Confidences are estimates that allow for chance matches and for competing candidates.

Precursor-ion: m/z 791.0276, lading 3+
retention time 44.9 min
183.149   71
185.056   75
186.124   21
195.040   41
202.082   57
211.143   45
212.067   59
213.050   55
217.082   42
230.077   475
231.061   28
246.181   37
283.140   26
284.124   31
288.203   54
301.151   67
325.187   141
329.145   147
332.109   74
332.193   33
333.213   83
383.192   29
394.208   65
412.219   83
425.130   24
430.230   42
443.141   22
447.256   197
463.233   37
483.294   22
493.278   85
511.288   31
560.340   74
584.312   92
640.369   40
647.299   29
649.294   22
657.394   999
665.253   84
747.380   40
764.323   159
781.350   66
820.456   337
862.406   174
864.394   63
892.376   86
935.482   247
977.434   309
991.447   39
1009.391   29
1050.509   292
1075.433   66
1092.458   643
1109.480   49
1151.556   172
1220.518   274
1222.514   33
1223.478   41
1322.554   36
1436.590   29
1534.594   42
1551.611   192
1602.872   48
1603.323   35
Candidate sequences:
* DNVVRYDDDQTDDYPINSVK (0.99)
Modifications: none
Molecular formula: C100H151N27O40
Mass error: -0.1 ppm
Matched intensity: 81%
Bond coverage: 16 of 19
Source protein: LIM zinc-binding domain-containing protein (A0A3Q0KKZ5)
Precursor neutral mass: 2370.061 Da
Order not fixed by the main ion series: D1-N2, V4-R5, V19-K20
Fragment assignments: 246.181 = y2 | 333.213 = y3 | 447.256 = y4 | 560.340 = y5 | 657.394 = y6 | 820.456 = y7 | 935.482 = y8 | 1050.509 = y9 | 1151.556 = y10 | 230.077 = b2 | 329.145 = b3 | 584.312 = b5 | 747.380 = b6 | 862.406 = b7 | 977.434 = b8 | 1092.458 = b9 | 1220.518 = b10 | 1436.590 = b12 | 1551.611 = b13 | 430.230 = y4-NH3 | 640.369 = y6-NH3 | 212.067 = b2-H2O | 213.050 = b2-NH3 | 1075.433 = b9-NH3 | 1534.594 = b13-NH3 | 202.082 = a2 | 301.151 = a3 | 183.149 = int. PI-CO | 211.143 = int. PI | 217.082 = int. TD | 231.061 = int. DD | 325.187 = int. PIN | 332.109 = int. TDD | 412.219 = int. PINS | 511.288 = int. PINSV

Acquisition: organism=Schistosoma mansoni. Sample details: material: esophageal fragment; time: adult, 45 days after mouse infection. The digest was prepared with trypsin.